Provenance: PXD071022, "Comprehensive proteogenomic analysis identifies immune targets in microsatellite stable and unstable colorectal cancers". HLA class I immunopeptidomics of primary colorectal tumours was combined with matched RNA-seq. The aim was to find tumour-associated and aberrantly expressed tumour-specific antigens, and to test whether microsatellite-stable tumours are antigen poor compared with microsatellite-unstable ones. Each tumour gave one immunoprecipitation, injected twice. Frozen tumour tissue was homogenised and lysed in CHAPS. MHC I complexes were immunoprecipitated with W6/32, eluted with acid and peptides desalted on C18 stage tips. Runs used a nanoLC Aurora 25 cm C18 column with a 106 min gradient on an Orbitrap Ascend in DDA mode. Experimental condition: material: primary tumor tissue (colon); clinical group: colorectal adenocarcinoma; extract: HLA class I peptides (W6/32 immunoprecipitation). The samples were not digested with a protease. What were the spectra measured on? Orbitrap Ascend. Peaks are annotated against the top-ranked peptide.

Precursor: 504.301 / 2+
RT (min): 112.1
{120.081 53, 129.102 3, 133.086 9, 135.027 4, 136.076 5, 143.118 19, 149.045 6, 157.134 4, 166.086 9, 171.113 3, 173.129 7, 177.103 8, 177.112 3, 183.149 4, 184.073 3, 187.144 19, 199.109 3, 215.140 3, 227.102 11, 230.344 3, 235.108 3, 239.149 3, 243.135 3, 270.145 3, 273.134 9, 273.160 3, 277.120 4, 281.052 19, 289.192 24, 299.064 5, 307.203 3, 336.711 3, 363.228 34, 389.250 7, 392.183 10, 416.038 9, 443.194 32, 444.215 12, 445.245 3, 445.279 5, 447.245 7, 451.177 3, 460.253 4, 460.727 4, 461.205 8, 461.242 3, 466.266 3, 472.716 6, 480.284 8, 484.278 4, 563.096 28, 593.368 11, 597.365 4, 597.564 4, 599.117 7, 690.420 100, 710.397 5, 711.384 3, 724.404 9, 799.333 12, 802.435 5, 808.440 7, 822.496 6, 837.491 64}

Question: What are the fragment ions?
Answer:
480.284 → y4
593.368 → y5
690.420 → y6
837.491 → y7
171.113 → b2
129.102 → y1-H2O
336.711 → y6-H2O^2+
143.118 → a2
445.245 → int. FPLS
120.081 → Imm-F

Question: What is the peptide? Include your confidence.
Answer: GIFPLSFVK
Confidence: strong, 95%
Runners-up: none

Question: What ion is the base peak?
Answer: m/z 690.420: y6, the last 6 residues (PLSFVK), charge 1+.